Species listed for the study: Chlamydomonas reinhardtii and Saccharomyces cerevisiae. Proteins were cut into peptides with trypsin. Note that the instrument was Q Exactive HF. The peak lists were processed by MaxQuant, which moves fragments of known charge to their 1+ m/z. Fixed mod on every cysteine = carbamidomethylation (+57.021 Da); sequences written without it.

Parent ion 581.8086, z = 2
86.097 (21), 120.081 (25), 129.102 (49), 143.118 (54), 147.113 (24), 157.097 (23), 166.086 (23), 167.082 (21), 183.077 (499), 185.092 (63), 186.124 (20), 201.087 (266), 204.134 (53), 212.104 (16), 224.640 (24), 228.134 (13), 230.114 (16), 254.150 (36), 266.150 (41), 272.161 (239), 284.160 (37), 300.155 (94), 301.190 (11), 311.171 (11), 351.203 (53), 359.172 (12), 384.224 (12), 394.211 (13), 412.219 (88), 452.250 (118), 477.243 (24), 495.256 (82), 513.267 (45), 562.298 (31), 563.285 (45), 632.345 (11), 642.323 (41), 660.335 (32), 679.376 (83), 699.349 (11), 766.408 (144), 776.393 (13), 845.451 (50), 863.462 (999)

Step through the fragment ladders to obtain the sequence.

The precursor, m/z 581.8086 with charge state 2+, has neutral mass 1161.603 Da.

Here is the y series, read from the C-terminus and starting from water plus a proton (19.018):
y1 147.113: +128.095 = K
y2 204.134: +57.021 = G
y3 351.203: +147.069 = F
y4 452.250: +101.047 = T
y6 679.376: +227.126 = perhaps A + R, or L/I + N, or Q + V (order unknown)
y7 766.408: +87.032 = S
y8 863.462: +97.054 = P
How far from the last y ion to MH+? 299.15 = perhaps L/I + W (order unknown)

For the b series, read from the N-terminus and start from a proton (1.007):
b2 201.087: +200.080 = perhaps A + E (order unknown)
b3 300.155: +99.068 = V

Putting the steps together: (200.080 Da)VPS(227.126 Da)TFGK. This is not a full sequence.

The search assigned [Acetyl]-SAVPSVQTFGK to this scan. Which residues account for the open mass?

200.080 Da is [Acetyl]-SA, whose residues add up to 200.080.
227.126 Da is VQ, whose residues add up to 227.127.
Its calculated mass is 1161.603 Da, and the precursor gives 1161.603.

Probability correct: 0.99
Fragment annotation:
- 147.113: y1
- 204.134: y2
- 351.203: y3
- 452.250: y4
- 679.376: y6
- 766.408: y7
- 863.462: y8
- 201.087: b2
- 300.155: b3
- 129.102: y1-H2O
- 186.124: y2-H2O
- 562.298: y5-H2O
- 563.285: y5-NH3
- 845.451: y8-H2O
- 183.077: b2-H2O
- 272.161: a3
- 157.097: internal PS-CO
- 167.082: internal PS-H2O
- 185.092: internal PS
- 212.104: internal QT-H2O
- 228.134: internal VQ
- 230.114: internal QT
- 266.150: internal VPS-H2O
- 284.160: internal VPS
- 412.219: internal PSVQ
- 513.267: internal PSVQT
- 660.335: internal PSVQTF
- 120.081: immonium F